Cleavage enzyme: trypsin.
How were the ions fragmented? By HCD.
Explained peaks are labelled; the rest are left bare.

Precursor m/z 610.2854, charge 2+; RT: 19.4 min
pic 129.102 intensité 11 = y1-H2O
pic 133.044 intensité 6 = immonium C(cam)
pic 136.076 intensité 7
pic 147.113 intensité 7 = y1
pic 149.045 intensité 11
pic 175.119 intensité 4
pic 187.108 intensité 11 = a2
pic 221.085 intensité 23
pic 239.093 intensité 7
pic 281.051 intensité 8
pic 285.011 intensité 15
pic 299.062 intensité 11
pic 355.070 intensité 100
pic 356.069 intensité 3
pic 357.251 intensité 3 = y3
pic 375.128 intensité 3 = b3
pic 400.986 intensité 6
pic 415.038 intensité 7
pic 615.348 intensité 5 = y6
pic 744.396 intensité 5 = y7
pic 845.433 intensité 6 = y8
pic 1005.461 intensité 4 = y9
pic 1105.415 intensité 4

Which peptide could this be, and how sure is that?
DVC[Carbamidomethyl]TEGSNPLK, probability 0.99

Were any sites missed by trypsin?
Missed sites: 0.

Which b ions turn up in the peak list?
b3.